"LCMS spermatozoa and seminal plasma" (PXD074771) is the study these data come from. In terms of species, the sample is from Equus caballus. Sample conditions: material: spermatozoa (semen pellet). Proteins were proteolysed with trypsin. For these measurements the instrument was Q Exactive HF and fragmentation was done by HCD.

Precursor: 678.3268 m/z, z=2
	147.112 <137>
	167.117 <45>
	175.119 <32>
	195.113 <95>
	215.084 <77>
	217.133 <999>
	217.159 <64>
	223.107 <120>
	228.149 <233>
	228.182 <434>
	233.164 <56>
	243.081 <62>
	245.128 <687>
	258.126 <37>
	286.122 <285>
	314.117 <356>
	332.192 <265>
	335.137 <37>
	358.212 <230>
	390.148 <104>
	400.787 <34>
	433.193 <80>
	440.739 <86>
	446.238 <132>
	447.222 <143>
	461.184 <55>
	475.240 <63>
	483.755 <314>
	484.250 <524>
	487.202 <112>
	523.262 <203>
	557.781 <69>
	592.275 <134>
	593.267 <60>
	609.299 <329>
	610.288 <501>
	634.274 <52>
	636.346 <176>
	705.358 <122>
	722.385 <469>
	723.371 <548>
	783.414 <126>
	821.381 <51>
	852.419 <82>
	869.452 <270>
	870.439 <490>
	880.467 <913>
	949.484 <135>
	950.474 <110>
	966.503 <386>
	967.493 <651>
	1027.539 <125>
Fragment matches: y1 +K (147.112), y3 +GQ (332.192), y4 +N (446.238), y5 +Y (609.299), y6 +I (722.385), y7 +F (869.452), y8 +P (966.503), y8++ (483.755), b2 +C[+39.9949]V (243.081), b3 +F (390.148), b4 +P (487.202), b5 +F (634.274), y5-NH3 (592.275), y6-NH3 (705.358), y7-NH3 (852.419), y8-NH3 (949.484), y8-NH3++ (475.240), a2 (215.084), internal YNG (335.137), internal PFI (358.212)
ID: C[+39.9949]VFPFIYNGQK
ID confidence: 75%
Competing matches: none in contention
Precursor neutral mass: 1354.639 Da